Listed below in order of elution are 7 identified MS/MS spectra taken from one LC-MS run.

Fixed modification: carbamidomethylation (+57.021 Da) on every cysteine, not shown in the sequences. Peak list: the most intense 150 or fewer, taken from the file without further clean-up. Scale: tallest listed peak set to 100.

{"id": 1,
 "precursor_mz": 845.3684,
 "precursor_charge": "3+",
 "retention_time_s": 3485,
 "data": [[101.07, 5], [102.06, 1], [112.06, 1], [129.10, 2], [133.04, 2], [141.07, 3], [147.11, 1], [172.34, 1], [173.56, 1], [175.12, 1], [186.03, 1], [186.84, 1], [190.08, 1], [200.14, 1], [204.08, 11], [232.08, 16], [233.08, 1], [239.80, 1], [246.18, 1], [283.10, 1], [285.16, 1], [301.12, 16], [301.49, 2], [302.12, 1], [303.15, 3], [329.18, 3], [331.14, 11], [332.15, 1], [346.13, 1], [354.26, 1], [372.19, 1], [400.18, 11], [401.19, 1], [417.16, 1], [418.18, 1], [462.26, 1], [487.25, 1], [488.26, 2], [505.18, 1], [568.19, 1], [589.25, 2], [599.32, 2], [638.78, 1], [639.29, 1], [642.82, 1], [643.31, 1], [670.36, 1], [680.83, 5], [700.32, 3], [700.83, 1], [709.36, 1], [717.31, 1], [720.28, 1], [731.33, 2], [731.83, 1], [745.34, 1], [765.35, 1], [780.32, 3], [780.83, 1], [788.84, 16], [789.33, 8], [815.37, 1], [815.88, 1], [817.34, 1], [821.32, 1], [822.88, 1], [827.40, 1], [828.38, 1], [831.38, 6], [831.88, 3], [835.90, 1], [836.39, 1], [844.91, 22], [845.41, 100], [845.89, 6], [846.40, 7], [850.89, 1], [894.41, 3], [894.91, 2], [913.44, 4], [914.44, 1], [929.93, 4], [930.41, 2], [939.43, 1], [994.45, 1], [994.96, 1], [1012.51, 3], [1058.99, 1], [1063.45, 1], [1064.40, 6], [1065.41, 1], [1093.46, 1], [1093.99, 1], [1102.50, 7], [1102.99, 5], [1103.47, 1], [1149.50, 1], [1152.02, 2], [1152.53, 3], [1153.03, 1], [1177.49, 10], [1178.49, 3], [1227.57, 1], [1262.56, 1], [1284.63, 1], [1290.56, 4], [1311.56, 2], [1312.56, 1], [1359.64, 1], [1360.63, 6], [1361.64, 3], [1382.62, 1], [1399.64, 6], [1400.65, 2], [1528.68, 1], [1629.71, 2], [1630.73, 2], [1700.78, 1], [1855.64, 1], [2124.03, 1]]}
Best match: CAVSEEASATEDGSQVNEAHSEVK (very strong)
Marked peaks:
ion	m/z
b2	232.08
a2	204.08
b3	331.14
y21^2+	1102.50
y13	1399.64
y21^2+ M+1	1102.99
Imm-Q	101.07
y8	913.44
y18^2+	929.93
y22^2+ M+1	1152.53
a3	303.15
y13^2+	700.32
y17^2+	894.41
y9	1012.51
y15 M+1	1630.73
y22^2+	1152.02
y13 M+1	1400.65
y1-H2O	129.10
y17^2+ M+1	894.91
a1	133.04
y5	599.32
y15	1629.71
y2	246.18
y22^2+ M+2	1153.03
y4	462.26
y14	1528.68
y19^2+	994.45
y13^2+ M+1	700.83
SEE internal	346.13
y8 M+1	914.44
SEEA internal	417.16
y16^2+	850.89
b2 M+1	233.08
y1	147.11
y6	670.36
b4	418.18
y15^2+	815.37
y12	1284.63
y20^2+	1058.99
y21-NH3^2+	1093.99
y11	1227.57
y12^2+	642.82
y13-NH3	1382.62
y21-H2O^2+	1093.46
y19^2+ M+1	994.96
y16	1700.78
b3 M+1	332.15
Imm-E	102.06

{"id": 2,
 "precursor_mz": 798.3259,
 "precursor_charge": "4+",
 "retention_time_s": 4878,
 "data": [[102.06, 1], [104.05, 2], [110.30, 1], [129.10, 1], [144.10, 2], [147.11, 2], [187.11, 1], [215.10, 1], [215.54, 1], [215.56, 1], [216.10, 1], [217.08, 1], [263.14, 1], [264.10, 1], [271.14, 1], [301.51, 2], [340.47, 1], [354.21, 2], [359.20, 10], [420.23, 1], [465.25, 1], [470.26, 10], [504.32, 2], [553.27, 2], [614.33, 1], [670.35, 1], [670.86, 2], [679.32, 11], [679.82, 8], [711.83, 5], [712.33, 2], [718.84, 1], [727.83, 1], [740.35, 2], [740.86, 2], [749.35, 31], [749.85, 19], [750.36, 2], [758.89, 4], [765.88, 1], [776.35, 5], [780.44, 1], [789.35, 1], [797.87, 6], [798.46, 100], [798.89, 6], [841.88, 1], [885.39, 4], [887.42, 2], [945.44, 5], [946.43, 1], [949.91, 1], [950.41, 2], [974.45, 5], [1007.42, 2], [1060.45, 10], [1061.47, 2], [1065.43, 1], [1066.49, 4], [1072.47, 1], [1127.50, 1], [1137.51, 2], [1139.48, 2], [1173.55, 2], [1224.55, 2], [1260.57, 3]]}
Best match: GGTMTDLDEQEDESMETAGKDEEENGTGSK (strong)
Marked peaks:
ion	m/z
y14^2+	711.83
y15^2+	776.35
y17^2+	885.39
y9	950.41
y14^2+ M+1	712.33
y1	147.11
y19^2+	1007.42
Imm-M	104.05
y1-H2O	129.10
y18^2+	949.91
y10	1065.43
y16^2+	841.88
b3	216.10
Imm-E	102.06

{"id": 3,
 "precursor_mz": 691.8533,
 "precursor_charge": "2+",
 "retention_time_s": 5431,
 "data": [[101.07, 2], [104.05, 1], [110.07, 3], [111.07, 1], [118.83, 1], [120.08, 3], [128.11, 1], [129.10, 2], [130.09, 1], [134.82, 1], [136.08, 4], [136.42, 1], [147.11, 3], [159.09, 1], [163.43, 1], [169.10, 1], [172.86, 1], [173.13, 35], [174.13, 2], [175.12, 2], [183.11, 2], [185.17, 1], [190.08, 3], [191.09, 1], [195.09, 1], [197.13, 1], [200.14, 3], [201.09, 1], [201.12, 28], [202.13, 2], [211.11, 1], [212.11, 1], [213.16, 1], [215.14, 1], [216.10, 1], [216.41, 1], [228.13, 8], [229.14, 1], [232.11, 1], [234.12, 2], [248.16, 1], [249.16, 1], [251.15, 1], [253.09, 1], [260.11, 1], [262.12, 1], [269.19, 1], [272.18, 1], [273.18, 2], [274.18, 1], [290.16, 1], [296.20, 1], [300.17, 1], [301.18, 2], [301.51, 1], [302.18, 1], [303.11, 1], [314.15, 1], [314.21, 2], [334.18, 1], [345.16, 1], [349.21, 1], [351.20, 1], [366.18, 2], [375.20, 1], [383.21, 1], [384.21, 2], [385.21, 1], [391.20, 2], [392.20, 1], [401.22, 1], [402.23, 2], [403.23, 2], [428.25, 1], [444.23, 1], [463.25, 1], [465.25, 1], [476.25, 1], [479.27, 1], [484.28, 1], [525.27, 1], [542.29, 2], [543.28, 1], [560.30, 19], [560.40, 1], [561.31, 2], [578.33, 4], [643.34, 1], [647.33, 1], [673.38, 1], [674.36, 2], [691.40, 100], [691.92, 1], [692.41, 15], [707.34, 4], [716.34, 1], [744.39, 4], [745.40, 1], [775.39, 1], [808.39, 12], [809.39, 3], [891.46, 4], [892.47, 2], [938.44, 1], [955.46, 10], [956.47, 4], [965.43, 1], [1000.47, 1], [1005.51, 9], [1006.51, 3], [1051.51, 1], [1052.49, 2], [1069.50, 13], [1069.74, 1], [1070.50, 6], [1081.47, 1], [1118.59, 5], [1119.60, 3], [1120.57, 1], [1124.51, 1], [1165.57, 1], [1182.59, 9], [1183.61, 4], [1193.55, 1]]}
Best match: TVINFTM(ox)PNTTK (very strong)
Marked peaks:
ion	m/z
a2	173.13
b2	201.12
y5	560.30
y9	1069.50
y7	808.39
y8	955.46
y9-CH4SO	1005.51
y10	1182.59
IN internal	228.13
y9 M+1	1070.50
y10-CH4SO	1118.59
y8-CH4SO	891.46
y6	707.34
y7-CH4SO	744.39
y8 M+1	956.47
y7 M+1	809.39
IN-CO internal	200.14
Imm-F	120.08
y1	147.11
y9-CH4SO M+1	1006.51
y1-H2O	129.10
b2 M+1	202.13
y5 M+1	561.31
a2 M+1	174.13
y5-H2O	542.29
y8-CH4SO M+1	892.47
b2-H2O	183.11
b3	314.21
NF-CO internal	234.12
VI-CO internal	185.17
b4	428.25
y3	349.21
INF internal	375.20
y1-NH3	130.09
y2	248.16
y7-CH4SO M+1	745.40
NF internal	262.12
b3-H2O	296.20
y6-CH4SO	643.34
y10-NH3	1165.57
INFT internal	476.25
NT internal	216.10
VI internal	213.16
y4	463.25
y8-NH3	938.44
y5-NH3	543.28
IN internal M+1	229.14
Imm-M	104.05

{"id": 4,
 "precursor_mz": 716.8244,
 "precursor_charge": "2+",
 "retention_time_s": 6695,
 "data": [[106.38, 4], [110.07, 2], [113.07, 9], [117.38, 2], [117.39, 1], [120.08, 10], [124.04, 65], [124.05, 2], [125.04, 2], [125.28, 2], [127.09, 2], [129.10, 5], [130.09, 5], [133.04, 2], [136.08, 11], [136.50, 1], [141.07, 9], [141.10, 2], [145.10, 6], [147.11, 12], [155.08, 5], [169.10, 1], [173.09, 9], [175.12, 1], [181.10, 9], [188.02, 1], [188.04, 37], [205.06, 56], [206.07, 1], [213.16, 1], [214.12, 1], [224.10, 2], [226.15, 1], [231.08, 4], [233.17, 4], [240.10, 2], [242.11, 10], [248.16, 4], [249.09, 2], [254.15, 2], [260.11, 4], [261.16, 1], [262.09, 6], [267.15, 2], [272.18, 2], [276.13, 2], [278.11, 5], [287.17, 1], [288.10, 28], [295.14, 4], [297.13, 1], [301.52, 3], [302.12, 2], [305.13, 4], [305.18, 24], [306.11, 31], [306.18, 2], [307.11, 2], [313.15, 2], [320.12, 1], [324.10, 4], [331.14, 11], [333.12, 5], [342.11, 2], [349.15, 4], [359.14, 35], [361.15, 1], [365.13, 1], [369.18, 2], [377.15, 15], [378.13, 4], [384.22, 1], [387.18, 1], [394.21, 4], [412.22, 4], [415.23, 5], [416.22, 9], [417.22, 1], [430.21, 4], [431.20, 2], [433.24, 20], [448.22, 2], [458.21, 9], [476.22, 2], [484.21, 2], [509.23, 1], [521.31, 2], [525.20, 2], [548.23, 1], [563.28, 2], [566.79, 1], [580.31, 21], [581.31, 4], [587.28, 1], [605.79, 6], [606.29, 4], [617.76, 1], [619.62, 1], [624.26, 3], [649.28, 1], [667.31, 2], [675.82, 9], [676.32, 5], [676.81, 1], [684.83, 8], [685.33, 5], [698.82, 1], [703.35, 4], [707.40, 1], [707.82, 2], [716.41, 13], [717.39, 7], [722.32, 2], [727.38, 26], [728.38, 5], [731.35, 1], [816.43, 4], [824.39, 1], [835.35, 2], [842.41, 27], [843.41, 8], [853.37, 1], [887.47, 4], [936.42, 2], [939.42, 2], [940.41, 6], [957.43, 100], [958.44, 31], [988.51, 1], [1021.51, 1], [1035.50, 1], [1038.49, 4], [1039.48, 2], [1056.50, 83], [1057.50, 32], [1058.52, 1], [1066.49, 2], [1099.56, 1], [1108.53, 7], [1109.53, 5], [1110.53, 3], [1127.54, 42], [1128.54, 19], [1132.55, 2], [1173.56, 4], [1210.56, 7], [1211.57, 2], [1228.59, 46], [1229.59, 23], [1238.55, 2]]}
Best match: GM(ox)TAVDDFFQGTK (very strong)
Marked peaks:
ion	m/z
y8	957.43
y9	1056.50
b2	205.06
y11	1228.59
y10	1127.54
b4-H2O	359.14
y9 M+1	1057.50
b3	306.11
y8 M+1	958.44
b3-H2O	288.10
y7	842.41
y6	727.38
y3	305.18
y11 M+1	1229.59
y5	580.31
y4	433.24
y10 M+1	1128.54
b4	377.15
y1	147.11
b3-CH4SO	242.11
Imm-F	120.08
b2-CH4SO	141.07
TA internal	173.09
b5-H2O	458.21
y4-NH3	416.22
y7 M+1	843.41
precursor-CH4SO^2+	684.83
TA-CO internal	145.10
y11-H2O^2+	605.79
y8-NH3	940.41
y4-H2O	415.23
y6 M+1	728.38
y1-H2O	129.10
a3	278.11
y1-NH3	130.09
precursor-CH4SO^2+ M+1	685.33
TA-H2O internal	155.08
y2	248.16
y9-H2O	1038.49
DDF internal	378.13
y11-H2O^2+ M+1	606.29
y5 M+1	581.31
M(ox)T-H2O internal	231.08
a4	349.15
b5-CH4SO	412.22
y8-H2O	939.42
b3 M+1	307.11
precursor-H2O^2+	707.82
DDFF internal	525.20
a5	448.22
b4-CH4SO	313.15
y9-H2O M+1	1039.48
FQ internal	276.13
b5	476.22
M(ox)T internal	249.09
y5-NH3	563.28
y4-NH3 M+1	417.22
b2 M+1	206.07
y7-H2O	824.39
y3-H2O	287.17

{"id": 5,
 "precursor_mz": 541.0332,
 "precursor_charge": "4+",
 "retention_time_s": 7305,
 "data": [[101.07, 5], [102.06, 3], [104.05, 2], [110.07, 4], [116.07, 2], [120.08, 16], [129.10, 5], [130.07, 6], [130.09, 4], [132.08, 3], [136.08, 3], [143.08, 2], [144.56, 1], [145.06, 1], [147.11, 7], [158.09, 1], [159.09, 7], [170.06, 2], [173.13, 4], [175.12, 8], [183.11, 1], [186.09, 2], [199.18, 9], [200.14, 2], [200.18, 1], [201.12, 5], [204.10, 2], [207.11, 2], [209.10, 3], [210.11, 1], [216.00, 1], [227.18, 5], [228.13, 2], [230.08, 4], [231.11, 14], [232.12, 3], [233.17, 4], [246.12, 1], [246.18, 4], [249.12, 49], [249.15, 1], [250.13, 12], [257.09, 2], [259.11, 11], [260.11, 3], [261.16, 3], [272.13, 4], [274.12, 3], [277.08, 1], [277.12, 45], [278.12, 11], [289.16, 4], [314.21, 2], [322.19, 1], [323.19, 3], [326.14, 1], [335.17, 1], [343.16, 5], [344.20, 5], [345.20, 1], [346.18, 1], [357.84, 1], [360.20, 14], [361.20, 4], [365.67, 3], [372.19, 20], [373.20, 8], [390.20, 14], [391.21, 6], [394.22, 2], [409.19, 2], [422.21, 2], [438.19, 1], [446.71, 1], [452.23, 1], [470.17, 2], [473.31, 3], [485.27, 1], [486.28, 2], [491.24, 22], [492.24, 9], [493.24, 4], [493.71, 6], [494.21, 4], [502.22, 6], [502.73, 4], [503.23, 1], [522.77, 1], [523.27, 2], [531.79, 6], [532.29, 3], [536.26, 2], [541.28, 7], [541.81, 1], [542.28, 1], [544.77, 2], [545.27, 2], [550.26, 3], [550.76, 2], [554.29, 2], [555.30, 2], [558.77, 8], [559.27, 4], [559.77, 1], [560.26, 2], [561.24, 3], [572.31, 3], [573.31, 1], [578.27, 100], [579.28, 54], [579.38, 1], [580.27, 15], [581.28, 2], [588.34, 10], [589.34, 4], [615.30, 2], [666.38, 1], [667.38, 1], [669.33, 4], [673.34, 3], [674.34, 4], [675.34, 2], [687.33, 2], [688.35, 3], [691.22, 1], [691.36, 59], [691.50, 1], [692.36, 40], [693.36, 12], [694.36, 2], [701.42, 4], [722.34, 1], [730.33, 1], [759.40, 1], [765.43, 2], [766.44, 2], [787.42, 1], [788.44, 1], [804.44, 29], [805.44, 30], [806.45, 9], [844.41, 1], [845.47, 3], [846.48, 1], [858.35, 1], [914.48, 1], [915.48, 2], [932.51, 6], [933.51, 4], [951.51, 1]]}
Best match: WSPTHEHQLISGSLDNIVK (strong)
Marked peaks:
ion	m/z
y5	588.34
b9^2+	558.77
Imm-W	159.09
y1	147.11
b8^2+	502.22
b8-NH3^2+	493.71
y9	932.51
y1-H2O	129.10
Imm-Q	101.07
y2	246.18
y9 M+1	933.51
y6	701.42
b9^2+ M+1	559.27
y5 M+1	589.34
b8-NH3^2+ M+1	494.21
y1-NH3	130.09
Imm-H	110.07
b8^2+ M+1	502.73
Imm-E	102.06
y4	473.31
b9-NH3^2+	550.26
y8	845.47
b2	274.12
b9-NH3^2+ M+1	550.76
b10^2+	615.30
b12^2+	687.33
y9-NH3	915.48
y7	788.44
y9-H2O	914.48
b7^2+	438.19
b8^2+ M+2	503.23
b9^2+ M+2	559.77
b13-NH3^2+	722.34
a2	246.12
y8 M+1	846.48

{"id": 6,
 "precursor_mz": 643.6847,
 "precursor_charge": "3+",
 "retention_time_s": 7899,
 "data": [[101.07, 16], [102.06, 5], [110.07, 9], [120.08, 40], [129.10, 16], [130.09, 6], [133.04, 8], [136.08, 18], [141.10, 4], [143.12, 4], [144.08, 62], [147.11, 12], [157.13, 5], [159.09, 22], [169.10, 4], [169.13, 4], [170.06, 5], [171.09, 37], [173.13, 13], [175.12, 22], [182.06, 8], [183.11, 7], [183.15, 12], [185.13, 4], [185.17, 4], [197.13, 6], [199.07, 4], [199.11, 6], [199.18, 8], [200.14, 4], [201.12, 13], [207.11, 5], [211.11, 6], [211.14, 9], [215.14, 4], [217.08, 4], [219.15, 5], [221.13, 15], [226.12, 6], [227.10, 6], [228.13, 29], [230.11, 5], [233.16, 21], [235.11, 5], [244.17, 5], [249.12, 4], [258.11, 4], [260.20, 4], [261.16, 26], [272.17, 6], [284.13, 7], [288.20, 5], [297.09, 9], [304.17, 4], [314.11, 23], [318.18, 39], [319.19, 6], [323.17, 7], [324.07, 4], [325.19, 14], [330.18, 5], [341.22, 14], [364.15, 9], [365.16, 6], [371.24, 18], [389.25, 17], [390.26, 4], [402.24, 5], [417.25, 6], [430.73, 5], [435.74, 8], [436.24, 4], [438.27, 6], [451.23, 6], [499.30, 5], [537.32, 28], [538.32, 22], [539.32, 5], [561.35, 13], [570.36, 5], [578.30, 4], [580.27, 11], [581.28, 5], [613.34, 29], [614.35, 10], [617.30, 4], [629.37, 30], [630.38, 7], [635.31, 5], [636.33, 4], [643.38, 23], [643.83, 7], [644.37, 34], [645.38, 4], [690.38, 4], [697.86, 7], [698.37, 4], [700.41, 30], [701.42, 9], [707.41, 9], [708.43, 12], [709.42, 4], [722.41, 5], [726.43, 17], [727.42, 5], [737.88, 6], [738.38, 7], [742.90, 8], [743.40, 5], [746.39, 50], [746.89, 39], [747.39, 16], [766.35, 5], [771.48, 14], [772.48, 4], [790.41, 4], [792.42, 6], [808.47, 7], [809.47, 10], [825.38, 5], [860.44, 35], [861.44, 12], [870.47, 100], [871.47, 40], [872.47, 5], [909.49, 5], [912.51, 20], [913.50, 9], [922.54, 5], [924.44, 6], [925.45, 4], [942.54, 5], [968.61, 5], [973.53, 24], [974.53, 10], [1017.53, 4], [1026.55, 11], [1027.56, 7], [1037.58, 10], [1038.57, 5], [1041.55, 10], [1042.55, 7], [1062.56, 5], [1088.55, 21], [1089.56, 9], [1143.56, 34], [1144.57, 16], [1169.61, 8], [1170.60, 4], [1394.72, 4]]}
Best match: INPLPPQQEWINQPVR (strong); else INPIPPQQEWINQPVR (very weak)
The sequence fits with Ile and with Leu.
Marked peaks for the first candidate:
ion	m/z
y12^2+	746.39
y12^2+ M+1	746.89
b2	228.13
y5	613.34
y1	175.12
Imm-W	159.09
y7	912.51
y3	371.24
y6	726.43
y12^2+ M+2	747.39
Imm-Q	101.07
b3	325.19
PPQQE internal	580.27
y5 M+1	614.35
y8	1041.55
y7 M+1	913.50
y9	1169.61
y12-NH3^2+ M+1	738.38
y8 M+1	1042.55
PPQ internal	323.17
y11^2+	697.86
b4	438.27
y12-NH3^2+	737.88
b2-NH3	211.11
PPQQ internal	451.23
PPQQE internal M+1	581.28
Imm-E	102.06
y4	499.30
b9	1017.53
a2	200.14
y11	1394.72
y11^2+ M+1	698.37

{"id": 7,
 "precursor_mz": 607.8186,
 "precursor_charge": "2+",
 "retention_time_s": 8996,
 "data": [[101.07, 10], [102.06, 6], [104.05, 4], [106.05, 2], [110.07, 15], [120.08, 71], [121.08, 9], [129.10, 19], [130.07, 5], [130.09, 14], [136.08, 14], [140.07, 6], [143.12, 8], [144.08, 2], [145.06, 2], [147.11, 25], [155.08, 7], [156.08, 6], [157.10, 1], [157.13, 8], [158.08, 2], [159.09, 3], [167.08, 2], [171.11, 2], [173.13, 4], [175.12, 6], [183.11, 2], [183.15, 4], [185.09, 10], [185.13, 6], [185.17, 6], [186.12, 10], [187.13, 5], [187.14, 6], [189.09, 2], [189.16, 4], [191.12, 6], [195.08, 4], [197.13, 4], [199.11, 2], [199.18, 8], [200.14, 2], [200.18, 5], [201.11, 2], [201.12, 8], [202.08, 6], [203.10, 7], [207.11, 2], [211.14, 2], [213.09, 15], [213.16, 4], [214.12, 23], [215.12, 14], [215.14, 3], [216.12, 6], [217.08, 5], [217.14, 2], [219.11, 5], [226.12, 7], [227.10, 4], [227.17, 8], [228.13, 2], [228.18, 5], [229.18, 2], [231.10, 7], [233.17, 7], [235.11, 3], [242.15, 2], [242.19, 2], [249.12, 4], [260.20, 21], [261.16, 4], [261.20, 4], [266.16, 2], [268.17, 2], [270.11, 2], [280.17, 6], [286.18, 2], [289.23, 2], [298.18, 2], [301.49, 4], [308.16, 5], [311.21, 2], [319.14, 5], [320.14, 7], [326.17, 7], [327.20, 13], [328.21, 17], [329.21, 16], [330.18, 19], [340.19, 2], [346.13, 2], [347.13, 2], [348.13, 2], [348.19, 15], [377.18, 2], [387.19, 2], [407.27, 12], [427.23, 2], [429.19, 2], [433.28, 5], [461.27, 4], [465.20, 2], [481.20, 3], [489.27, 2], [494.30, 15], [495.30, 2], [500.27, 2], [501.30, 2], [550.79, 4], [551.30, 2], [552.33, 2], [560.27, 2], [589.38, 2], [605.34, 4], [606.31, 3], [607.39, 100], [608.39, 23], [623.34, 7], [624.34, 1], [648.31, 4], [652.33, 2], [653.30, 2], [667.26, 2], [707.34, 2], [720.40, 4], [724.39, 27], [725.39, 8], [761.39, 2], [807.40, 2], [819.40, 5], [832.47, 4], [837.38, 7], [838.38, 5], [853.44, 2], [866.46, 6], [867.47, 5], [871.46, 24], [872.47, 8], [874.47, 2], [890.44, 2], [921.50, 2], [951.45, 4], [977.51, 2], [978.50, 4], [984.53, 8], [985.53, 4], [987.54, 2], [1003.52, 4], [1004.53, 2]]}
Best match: ETLFTESFLK (very strong)
Marked peaks:
ion	m/z
Imm-F	120.08
y6	724.39
y1	147.11
y7	871.46
y2	260.20
SFL-H2O internal	330.18
y1-H2O	129.10
SFL internal	348.19
b2-H2O	213.09
y4	494.30
y1-NH3	130.09
y3	407.27
Imm-F M+1	121.08
y7 M+1	872.47
y8	984.53
y6 M+1	725.39
b3-H2O	326.17
y5	623.34
b2	231.10
a2	203.10
a1	102.06
y8 M+1	985.53
y2 M+1	261.20
y5-H2O	605.34
y7-H2O^2+	427.23
FTES internal	465.20
y4 M+1	495.30
y2-H2O	242.19

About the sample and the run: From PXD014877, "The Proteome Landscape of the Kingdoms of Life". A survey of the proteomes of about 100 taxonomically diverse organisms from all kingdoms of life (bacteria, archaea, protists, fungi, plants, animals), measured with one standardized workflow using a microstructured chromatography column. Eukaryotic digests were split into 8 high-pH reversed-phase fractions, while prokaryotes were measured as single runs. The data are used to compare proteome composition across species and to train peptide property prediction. Proteins were subjected to digestion with trypsin. Instrument: Q Exactive; fragmentation: HCD.